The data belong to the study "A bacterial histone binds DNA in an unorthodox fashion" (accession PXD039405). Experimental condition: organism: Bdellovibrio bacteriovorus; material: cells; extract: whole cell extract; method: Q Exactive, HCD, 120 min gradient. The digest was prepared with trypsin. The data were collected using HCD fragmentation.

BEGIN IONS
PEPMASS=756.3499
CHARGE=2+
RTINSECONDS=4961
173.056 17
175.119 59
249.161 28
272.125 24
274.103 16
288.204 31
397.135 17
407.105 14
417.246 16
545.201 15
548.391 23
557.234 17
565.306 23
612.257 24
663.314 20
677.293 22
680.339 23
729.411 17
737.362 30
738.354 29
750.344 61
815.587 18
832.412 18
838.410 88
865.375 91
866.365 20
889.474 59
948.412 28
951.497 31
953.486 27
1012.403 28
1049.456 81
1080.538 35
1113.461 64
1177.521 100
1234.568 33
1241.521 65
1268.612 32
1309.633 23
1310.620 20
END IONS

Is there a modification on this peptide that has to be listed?
No, none.

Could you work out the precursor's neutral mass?
1510.685 Da, which is the difference m/z − 1.00728 multiplied by 2.

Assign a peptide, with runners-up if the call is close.
QDSTELTGDINYR
Confidence: high

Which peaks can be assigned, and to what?
y1 at 175.119 | int. TGD at 274.103 | y4 at 565.306 | y5-17 at 663.314 | y5 at 680.339 | y6 at 737.362 | y7 at 838.410 | y8 at 951.497 | y9 at 1080.538 | y11 at 1268.612

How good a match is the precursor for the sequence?
Compared with the calculated m/z (756.3523), the error amounts to -3.1 ppm.

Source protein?
AAA family ATPase (AZI87_07965, A0A161PFA4, Bdellovibrio bacteriovorus), residues 261 to 273 (other genes whose proteins hold it: 3).